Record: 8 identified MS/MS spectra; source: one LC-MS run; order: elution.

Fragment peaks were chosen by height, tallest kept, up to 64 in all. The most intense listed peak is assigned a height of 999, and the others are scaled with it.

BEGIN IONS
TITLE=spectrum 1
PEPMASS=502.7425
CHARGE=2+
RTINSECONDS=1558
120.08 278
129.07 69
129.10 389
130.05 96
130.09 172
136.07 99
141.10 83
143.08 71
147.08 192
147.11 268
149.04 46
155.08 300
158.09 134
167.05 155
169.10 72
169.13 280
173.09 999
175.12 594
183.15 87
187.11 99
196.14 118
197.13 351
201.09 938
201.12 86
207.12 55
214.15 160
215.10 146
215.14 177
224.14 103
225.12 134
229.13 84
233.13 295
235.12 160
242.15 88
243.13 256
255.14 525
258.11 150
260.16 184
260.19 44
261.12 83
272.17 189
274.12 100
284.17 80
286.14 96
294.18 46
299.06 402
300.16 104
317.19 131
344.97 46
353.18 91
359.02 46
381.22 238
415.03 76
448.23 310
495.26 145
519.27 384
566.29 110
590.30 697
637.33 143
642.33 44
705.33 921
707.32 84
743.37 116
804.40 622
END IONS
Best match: EAVQELC(+57.02)R [very likely]
Mods: carbamidomethylation on C7 | Elemental formula: C40H69N13O15S | Intensity explained: 33% | Protein match: Serine peptidase inhibitor, Kazal type 5 (Spink5, Q148R4) | Protein's organism: Mus musculus
Peaks accounted for:
a2: 173.09
b2: 201.09
y5: 705.33
y6: 804.40
y1: 175.12
y3: 448.23
y1-17: 158.09

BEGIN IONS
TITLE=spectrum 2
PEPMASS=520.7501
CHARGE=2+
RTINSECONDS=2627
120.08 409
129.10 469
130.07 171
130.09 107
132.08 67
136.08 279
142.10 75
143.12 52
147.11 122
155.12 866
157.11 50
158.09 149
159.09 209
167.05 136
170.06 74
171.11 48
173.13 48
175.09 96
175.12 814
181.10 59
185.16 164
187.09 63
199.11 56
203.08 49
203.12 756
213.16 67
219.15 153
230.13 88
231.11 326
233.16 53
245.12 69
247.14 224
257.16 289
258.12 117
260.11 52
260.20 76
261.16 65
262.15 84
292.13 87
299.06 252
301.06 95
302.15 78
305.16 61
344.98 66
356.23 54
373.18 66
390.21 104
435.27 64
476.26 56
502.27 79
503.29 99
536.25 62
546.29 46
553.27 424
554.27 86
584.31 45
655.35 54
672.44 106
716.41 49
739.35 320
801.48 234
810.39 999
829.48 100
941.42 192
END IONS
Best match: VMAWYQSR [near certain]
Mods: none | Elemental formula: C47H69N13O12S | Intensity explained: 49% | Protein match: Neuroblastoma amplified sequence (Nbas, E9Q411) | Protein's organism: Mus musculus
Peaks accounted for:
y6: 810.39
y1: 175.12
a2: 203.12
y4: 553.27
b2: 231.11
y5: 739.35
imm(Y): 136.08
imm(W): 159.09
y7: 941.42
y1-17: 158.09
internal-AW: 258.12
y3: 390.21
internal-AW-28: 230.13
internal-YQ: 292.13
y2: 262.15
b3: 302.15
y2-17: 245.12
y3-17: 373.18
y4-17: 536.25
y1-18: 157.11
internal-MA: 203.08

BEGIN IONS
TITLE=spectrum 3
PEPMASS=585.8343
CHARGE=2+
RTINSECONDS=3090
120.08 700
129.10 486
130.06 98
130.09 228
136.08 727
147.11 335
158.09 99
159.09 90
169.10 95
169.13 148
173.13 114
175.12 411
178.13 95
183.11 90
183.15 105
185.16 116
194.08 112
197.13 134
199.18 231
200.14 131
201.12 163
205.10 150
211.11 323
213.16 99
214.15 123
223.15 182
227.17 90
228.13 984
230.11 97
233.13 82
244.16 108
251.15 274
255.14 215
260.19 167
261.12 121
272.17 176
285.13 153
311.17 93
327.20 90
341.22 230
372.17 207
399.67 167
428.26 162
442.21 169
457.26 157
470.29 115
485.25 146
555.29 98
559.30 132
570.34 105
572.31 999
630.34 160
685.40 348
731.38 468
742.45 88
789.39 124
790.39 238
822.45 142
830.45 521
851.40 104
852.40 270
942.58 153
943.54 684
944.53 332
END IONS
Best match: VQIVTAMGVPR [near certain]
Mods: none | Elemental formula: C51H91N15O14S | Intensity explained: 32% | Protein match: NFX1-type zinc finger-containing protein 1 (Znfx1, Q8R151) | Protein's organism: Mus musculus
Peaks accounted for:
b2: 228.13
y9: 943.54
y8: 830.45
y7: 731.38
y1: 175.12
b2-17: 211.11
b3: 341.22
y2-17: 255.14
y2: 272.17
y4: 428.26
y6: 630.34
y5: 559.30
a2: 200.14
y1-17: 158.09

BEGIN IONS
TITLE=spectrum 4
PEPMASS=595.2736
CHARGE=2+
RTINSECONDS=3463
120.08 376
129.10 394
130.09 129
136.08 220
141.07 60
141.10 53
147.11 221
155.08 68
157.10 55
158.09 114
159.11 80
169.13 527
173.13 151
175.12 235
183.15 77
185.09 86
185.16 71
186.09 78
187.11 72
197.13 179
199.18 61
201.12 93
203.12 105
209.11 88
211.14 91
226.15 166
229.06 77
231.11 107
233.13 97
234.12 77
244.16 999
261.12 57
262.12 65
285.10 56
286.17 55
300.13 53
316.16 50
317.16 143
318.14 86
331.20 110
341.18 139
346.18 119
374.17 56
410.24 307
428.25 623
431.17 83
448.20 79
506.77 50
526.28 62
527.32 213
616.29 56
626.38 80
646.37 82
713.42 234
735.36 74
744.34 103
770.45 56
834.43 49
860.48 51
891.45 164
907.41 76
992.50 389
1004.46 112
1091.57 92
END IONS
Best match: NAPYQYMFR [near certain]
Mods: none | Elemental formula: C55H76N14O14S | Intensity explained: 15% | Protein match: Inositol 1,4,5-trisphosphate-gated calcium channel ITPR3 (Itpr3, P70227) | Protein's organism: Mus musculus
Peaks accounted for:
imm(F): 120.08
y1: 175.12
imm(Y): 136.08
a2: 158.09
y7: 1004.46
y5: 744.34
b2: 186.09
y6: 907.41
y4: 616.29
y4-17^2: 300.13

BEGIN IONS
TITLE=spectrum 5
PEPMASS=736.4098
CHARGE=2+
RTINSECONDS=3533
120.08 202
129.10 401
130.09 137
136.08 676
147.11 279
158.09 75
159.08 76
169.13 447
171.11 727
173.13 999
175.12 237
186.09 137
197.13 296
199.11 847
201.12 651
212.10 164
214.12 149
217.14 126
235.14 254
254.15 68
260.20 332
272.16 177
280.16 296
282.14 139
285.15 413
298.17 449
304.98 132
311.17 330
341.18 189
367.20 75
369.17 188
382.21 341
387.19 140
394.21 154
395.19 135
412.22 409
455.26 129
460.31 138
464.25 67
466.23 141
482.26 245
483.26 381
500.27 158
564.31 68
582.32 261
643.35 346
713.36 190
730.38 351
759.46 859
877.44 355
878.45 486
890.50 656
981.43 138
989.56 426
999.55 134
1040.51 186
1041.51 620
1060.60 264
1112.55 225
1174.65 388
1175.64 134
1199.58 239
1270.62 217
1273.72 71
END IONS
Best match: TPVNAVMPTTSIIK [near certain]
Mods: none | Elemental formula: C65H114N16O20S | Intensity explained: 66% | Protein match: TATA-box binding protein associated factor 4b (Taf4b, A0A3Q4EGS4) | Protein's organism: Mus musculus
Peaks accounted for:
internal-SI-28: 173.13
y7: 759.46
b2: 199.11
a2: 171.11
y8: 890.50
internal-SI: 201.12
b3: 298.17
internal-PV-28: 169.13
y9: 989.56
internal-VNA: 285.15
b4: 412.22
y1-18: 129.10
y11: 1174.65
b5: 483.26
internal-PVNA: 382.21
y2: 260.20
internal-PVN: 311.17
internal-PV: 197.13
b3-18: 280.16
y1: 147.11
y10: 1060.60
b6: 582.32
b7: 713.36
internal-PTTSI: 500.27
b4-18: 394.21
internal-VN: 214.12
b5-17: 466.23
internal-PTTS: 387.19
y4: 460.31
y1-17: 130.09
internal-NA: 186.09
b4-17: 395.19
a5: 455.26
internal-NA-28: 158.09
y12: 1273.72
b6-18: 564.31

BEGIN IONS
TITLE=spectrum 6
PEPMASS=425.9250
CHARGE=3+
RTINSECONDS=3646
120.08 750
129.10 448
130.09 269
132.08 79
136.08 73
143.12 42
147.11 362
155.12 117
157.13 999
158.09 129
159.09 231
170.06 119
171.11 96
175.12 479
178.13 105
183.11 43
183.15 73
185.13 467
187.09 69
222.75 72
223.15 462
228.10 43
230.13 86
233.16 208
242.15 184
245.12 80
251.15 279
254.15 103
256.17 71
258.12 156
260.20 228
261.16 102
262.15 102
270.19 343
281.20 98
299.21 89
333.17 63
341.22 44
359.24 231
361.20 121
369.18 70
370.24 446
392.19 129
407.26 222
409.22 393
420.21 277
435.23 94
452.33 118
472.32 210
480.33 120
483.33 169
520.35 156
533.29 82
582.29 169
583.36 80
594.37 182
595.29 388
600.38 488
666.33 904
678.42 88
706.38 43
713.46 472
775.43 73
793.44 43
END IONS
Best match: KAVALDGTLFLK [near certain]
Mods: none | Elemental formula: C60H102N14O16 | Intensity explained: 29% | Protein match: Structural maintenance of chromosomes protein 1B (Smc1b, Q920F6) | Protein's organism: Mus musculus
Peaks accounted for:
imm(F): 120.08
y1-18: 129.10
b4: 370.24
y1: 147.11
y1-17: 130.09
y2: 260.20
y3: 407.26
b5-18^2: 233.16
internal-AVA: 242.15
b5: 483.33
y4: 520.35
b3-18: 281.20
b3: 299.21
y6: 678.42
y7-18: 775.43
b2-17: 183.11
y7: 793.44

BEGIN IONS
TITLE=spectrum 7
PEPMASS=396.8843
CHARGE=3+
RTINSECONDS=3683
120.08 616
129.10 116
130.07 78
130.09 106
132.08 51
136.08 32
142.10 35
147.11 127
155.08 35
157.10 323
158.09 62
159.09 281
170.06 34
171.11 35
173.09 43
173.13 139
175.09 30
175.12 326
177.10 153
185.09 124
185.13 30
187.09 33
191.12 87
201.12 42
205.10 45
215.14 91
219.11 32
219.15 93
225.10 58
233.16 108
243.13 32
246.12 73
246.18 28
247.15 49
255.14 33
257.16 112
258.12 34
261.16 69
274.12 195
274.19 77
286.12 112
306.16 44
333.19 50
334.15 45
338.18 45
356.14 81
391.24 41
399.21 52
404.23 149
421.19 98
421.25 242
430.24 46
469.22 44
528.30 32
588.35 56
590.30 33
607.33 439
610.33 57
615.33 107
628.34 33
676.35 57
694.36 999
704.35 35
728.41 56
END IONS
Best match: LEAFISHMLK [near certain]
Mods: none | Elemental formula: C55H89N13O14S | Intensity explained: 19% | Protein match: 2-phosphoxylose phosphatase 1 (Pxylp1, Q8BHA9) | Protein's organism: Mus musculus
Peaks accounted for:
imm(F): 120.08
y1: 147.11
y1-18: 129.10
y5: 615.33
y1-17: 130.09
a2: 215.14
y6: 728.41
y3: 391.24
b2: 243.13
y4: 528.30

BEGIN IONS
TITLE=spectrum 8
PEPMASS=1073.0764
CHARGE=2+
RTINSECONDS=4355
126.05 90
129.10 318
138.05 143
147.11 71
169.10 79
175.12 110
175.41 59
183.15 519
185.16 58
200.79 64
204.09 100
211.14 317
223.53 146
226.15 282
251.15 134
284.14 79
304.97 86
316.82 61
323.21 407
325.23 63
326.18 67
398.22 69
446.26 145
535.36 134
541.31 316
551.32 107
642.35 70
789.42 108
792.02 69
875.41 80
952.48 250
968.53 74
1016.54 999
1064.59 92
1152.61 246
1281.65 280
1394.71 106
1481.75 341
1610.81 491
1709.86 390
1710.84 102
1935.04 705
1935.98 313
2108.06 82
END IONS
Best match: LPPKVESLESLYFTPTPAR [near certain]
Mods: none | Elemental formula: C100H157N23O29 | Intensity explained: 73% | Protein match: Nuclear mitotic apparatus protein 1 (Numa1, E9Q7G0) | Protein's organism: Mus musculus
Peaks accounted for:
y18^2: 1016.54
y17: 1935.04
a2: 183.15
y14: 1610.81
internal-PPK: 323.21
y15: 1709.86
y13: 1481.75
b2: 211.14
y5: 541.31
internal-PK: 226.15
y11: 1281.65
y8: 952.48
y10: 1152.61
b5: 535.36
y1: 175.12
y7: 789.42
internal-PPKVE: 551.32
y12: 1394.71
p-17^2: 1064.59
internal-PA: 169.10
y6: 642.35
y3-17: 326.18
internal-PKV: 325.23

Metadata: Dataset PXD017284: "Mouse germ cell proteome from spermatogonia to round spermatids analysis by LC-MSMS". The sample comes from Mus musculus. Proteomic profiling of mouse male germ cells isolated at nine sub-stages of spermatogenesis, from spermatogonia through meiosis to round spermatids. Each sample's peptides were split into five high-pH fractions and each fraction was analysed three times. Sample details: material: male germ cells; fraction: fraction 5. Digestion protease: trypsin. Recorded with HCD fragmentation (instrument: Q Exactive HF).